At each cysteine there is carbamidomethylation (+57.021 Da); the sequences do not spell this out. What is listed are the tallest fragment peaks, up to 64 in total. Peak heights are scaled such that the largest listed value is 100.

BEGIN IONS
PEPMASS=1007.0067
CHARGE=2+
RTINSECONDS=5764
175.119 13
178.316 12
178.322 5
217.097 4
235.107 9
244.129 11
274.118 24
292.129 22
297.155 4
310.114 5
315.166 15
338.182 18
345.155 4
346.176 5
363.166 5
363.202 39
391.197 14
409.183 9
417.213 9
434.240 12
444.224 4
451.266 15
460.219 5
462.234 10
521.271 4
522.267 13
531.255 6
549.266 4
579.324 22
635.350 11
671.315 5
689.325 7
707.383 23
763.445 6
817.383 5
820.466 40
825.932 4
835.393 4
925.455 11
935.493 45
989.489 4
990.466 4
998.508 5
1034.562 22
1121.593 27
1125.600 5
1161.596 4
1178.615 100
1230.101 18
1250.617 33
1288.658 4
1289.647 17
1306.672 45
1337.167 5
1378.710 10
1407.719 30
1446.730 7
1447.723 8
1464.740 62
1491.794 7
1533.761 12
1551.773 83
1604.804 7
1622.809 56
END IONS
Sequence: FSGVASGTQGSVDLQQLYR - 99%
Modified residues: none
Calculated mass: 2011.9963 Da
Error: +1.3 ppm
Explained intensity: 81%
Cleavages seen: 17 of 18
Measured neutral mass: 2011.999 Da
Stretches of unproven order: F1-S2
Fragment annotation:
mz,ion
175.12,y1
217.10,b2-18
235.11,b2
244.13,internal-SGV
274.12,b3-18
292.13,b3
315.17,internal-SGVA
338.18,y2
363.20,a4
391.20,b4
434.24,y3-17
444.22,b5-18
451.27,y3
462.23,b5
521.27,a6
531.26,b6-18
549.27,b6
579.32,y4
689.33,b8-18
707.38,y5
817.38,b9-18
820.47,y6
835.39,b9
935.49,y7
1034.56,y8
1121.59,y9
1161.60,y10-17
1178.62,y10
1288.66,y11-18
1289.65,y11-17
1306.67,y11
1407.72,y12
1446.73,y13-18
1447.72,y13-17
1464.74,y13
1533.76,y14-18
1551.77,y14
1604.80,y15-18
1622.81,y15

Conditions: The sample: organism: Homo sapiens; method: Orbitrap Fusion Lumos, trypsin digest, EThcD. The protein sample was treated with trypsin for digestion. These are HCD spectra.